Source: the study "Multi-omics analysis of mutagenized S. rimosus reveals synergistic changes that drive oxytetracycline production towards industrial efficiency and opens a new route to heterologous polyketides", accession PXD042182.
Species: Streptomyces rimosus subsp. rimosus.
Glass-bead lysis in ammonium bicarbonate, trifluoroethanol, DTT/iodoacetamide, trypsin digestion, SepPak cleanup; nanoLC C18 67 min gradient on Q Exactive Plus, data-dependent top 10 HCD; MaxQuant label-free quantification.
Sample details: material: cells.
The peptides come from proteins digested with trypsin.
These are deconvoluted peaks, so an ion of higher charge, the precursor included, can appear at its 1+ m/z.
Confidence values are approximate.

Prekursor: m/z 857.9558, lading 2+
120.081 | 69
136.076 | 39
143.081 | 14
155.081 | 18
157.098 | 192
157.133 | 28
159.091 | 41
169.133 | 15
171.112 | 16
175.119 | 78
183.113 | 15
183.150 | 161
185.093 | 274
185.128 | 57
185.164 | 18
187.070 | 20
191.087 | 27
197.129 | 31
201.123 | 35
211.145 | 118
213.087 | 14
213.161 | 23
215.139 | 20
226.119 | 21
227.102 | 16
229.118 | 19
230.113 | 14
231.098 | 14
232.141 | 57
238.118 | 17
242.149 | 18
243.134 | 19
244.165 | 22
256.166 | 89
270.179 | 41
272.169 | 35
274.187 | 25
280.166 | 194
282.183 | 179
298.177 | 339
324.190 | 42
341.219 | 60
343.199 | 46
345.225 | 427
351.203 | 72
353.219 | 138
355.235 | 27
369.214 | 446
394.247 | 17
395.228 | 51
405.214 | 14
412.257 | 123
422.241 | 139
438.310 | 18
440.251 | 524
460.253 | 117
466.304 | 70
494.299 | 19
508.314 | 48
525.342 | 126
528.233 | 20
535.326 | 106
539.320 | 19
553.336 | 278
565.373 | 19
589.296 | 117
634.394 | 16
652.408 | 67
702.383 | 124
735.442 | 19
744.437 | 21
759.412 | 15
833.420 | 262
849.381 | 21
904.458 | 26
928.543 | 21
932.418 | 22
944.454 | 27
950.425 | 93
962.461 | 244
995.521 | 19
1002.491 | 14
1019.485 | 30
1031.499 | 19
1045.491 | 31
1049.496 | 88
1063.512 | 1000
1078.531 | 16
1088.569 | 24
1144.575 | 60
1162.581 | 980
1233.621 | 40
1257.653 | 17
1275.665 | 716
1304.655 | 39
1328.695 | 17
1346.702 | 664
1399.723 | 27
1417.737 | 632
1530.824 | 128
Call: SPIAALVTEMLEDGRI 99%
PTMs: none
Calculated monoisotopic mass: 1713.8971 Da
Precursor mass error: -0.0 ppm
Measured neutral mass: 1713.897 Da
Residues the ladder does not order: S1-P2, G14-I16
Labelled peaks: 143.081 = int(AA), 157.098 = a2, 157.133 = int(IA-CO), 183.113 = int(VT-H2O), 183.150 = int(PI-CO), 185.093 = b2, 185.128 = int(IA), 185.164 = int(LV-CO), 201.123 = int(VT), 211.145 = int(PI), 213.087 = int(TE-H2O), 213.161 = int(LV), 215.139 = int(LE-CO), 231.098 = int(TE), 243.134 = int(LE), 256.166 = int(IAA), 270.179 = a3, 280.166 = b3-H2O, 282.183 = int(PIA), 298.177 = b3, 341.219 = a4, 345.225 = y3, 351.203 = b4-H2O, 353.219 = int(PIAA), 355.235 = int(AALV), 369.214 = b4, 412.257 = a5, 422.241 = b5-H2O, 440.251 = b5, 460.253 = y4, 466.304 = int(PIAAL), 525.342 = a6, 535.326 = b6-H2O, 553.336 = b6, 565.373 = int(PIAALV), 589.296 = y5, 634.394 = b7-H2O, 652.408 = b7, 702.383 = y6, 735.442 = b8-H2O, 833.420 = y7, 944.454 = y8-H2O, 962.461 = y8, 995.521 = b10-H2O, 1045.491 = y9-H2O, 1063.512 = y9, 1144.575 = y10-H2O, 1162.581 = y10, 1257.653 = y11-H2O, 1275.665 = y11, 1328.695 = y12-H2O, 1346.702 = y12, 1399.723 = y13-H2O, 1417.737 = y13, 1530.824 = y14